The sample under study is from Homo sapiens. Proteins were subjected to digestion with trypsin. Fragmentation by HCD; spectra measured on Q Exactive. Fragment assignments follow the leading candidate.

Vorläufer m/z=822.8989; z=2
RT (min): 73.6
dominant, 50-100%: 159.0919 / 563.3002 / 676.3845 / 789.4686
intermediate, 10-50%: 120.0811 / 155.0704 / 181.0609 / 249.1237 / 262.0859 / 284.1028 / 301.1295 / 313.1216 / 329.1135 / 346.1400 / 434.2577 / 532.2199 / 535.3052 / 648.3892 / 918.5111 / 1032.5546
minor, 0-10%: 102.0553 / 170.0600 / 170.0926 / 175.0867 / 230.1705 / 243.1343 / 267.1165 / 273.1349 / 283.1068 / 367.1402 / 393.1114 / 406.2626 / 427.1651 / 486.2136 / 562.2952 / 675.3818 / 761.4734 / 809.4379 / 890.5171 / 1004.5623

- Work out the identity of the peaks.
  313.1216 -> y2 +M(ox)F; 427.1651 -> y3 +N; 434.2577 -> b1 +(tmtpro)-E; 563.3002 -> b2 +E; 676.3845 -> b3 +I; 789.4686 -> b4 +L; 918.5111 -> b5 +E; 1032.5546 -> b6 +N; 249.1237 -> y2-CH4SO; 406.2626 -> a1; 535.3052 -> a2; 648.3892 -> a3; 761.4734 -> a4; 890.5171 -> a5; 1004.5623 -> a6; 243.1343 -> internal EI; 262.0859 -> internal NM(ox); 273.1349 -> internal NW-CO; 301.1295 -> internal NW; 102.0553 -> imm E; 120.0811 -> imm F; 159.0919 -> imm W

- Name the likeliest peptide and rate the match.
  (tmtpro)-EEILENWNM(ox)F (confidence 0.99)

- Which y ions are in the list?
  y2 and y3.

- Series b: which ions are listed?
  b1, b2, b3, b4, b5 and b6.